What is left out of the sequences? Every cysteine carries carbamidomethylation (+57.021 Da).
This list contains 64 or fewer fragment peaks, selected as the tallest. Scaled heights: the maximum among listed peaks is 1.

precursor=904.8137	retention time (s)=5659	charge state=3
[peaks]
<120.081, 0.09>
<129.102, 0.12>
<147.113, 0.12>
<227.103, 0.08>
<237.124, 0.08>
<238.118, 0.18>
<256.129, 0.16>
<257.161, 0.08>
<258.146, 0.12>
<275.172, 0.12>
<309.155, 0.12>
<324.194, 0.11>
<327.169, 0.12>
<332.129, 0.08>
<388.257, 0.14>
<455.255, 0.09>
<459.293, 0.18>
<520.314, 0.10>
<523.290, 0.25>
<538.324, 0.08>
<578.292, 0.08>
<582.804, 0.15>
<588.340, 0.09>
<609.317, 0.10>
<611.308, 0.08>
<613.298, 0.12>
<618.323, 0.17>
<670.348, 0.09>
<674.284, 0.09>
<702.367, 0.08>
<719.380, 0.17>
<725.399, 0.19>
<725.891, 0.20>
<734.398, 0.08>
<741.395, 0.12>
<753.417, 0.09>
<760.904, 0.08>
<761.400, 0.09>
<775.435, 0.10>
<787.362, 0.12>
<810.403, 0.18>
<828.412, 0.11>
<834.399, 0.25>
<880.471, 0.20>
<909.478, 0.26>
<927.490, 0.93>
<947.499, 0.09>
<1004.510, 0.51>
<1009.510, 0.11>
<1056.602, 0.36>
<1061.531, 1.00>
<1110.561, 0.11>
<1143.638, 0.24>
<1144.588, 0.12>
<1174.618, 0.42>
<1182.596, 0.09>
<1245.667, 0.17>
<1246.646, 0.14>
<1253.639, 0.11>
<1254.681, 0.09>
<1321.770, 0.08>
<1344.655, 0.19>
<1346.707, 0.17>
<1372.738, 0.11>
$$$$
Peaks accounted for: 129.102: y1-H2O, 147.113: y1, 238.118: int. PAS-H2O, 256.129: int. PAS, 257.161: y2-H2O, 258.146: y2-NH3, 275.172: y2, 327.169: b8-NH3++, 332.129: int. MEA, 388.257: y3, 455.255: b5, 459.293: y4, 582.804: b14-H2O++, 588.340: y5, 618.323: b15-H2O++, 670.348: b8, 719.380: y6, 725.399: b17-H2O++, 725.891: b17-NH3++, 734.398: b17++, 741.395: b9, 760.904: b18-H2O++, 761.400: b18-NH3++, 810.403: b10-H2O, 828.412: b10, 834.399: y7, 909.478: b11-H2O, 927.490: b11, 947.499: y8, 1004.510: y9, 1061.531: y10, 1174.618: y11, 1182.596: b14, 1245.667: y12, 1253.639: b15, 1346.707: y13
ID: KPASASAGASVPASALTALGGLDMEALQK
Confidence: confident, 99%
Chemical formula: C116H198N32O40S; Theoretical neutral mass: 2711.4164 Da; Mass error: +1.1 ppm; Share of listed intensity explained: 67%; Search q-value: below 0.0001; From protein: non-specific serine/threonine protein kinase (TGME49_313180, S8GC60)

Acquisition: Sample organism: Toxoplasma gondii ME49. Sample details: strain: ME49; extract: in-gel tryptic digest. Peptides were produced with trypsin as the protease. The instrument used was Orbitrap Eclipse.